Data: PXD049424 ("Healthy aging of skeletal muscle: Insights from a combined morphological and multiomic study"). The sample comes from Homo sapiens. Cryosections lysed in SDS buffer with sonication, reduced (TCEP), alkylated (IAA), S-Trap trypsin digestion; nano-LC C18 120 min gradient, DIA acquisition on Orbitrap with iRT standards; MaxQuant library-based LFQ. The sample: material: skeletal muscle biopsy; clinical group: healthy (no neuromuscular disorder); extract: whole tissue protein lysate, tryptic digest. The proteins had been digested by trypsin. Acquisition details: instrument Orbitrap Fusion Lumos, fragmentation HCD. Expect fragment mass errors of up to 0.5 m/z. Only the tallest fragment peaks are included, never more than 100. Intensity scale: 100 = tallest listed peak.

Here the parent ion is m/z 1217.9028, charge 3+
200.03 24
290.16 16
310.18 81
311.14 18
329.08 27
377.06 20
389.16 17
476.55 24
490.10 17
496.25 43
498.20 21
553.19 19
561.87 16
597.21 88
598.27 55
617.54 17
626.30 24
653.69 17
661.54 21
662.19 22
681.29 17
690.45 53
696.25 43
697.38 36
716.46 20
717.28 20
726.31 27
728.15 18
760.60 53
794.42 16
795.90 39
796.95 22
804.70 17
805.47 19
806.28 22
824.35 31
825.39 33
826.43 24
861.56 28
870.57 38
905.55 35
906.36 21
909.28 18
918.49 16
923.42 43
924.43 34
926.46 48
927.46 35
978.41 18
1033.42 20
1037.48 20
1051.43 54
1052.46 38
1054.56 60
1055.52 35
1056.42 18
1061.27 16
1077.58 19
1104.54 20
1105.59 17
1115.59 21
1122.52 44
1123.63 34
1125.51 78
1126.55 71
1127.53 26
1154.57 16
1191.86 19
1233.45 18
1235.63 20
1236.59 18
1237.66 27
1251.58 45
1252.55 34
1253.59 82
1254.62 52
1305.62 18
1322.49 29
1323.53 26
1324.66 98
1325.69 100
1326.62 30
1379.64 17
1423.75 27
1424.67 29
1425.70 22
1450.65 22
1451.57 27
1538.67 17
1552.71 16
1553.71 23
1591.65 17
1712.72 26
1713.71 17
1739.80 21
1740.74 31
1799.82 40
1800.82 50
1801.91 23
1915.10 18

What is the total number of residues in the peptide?
It contains 33 residues.

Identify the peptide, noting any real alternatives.
EQSVHNEVQAEAGASAMLSC(+57.02)EVAQAQTEVTWYK (confidence 90%)

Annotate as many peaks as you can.
310.18: y2; 496.25: y3; 561.87: b10(2+); 597.21: y4; 626.30: b11(2+); 690.45: b13(2+); 696.25: y5; 726.31: b14(2+); 795.90: b16-H2O(2+); 806.28: b7-H2O; 824.35: b7; 825.39: y6; 861.56: b17-H2O(2+); 870.57: b17(2+); 923.42: b8; 926.46: y7; 927.46: y7 13C; 1033.42: b9-H2O; 1037.48: y8-NH3; 1051.43: b9; 1052.46: b9 13C; 1054.56: y8; 1055.52: y8 13C; 1104.54: b10-H2O; 1105.59: b10-H2O 13C; 1122.52: b10; 1123.63: b10 13C; 1125.51: y9; 1233.45: b11-H2O; 1235.63: y10-H2O; 1251.58: b11; 1252.55: b11 13C; 1253.59: y10; 1254.62: y10 13C; 1305.62: b12-NH3; 1322.49: b12; 1323.53: b12 13C; 1324.66: y11; 1325.69: y11 13C; 1379.64: b13; 1423.75: y12; 1424.67: y12 13C; 1450.65: b14; 1552.71: y13; 1591.65: b16-NH3; 1712.72: y14; 1713.71: y14 13C; 1739.80: b17; 1799.82: y15; 1800.82: y15 13C

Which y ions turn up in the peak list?
y2, y3, y4, y5, y6, y7, y8, y9, y10, y11, y12, y13, y14 and y15.

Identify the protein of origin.
Obscurin (OBSCN, Q5VST9), residues 1077 to 1109.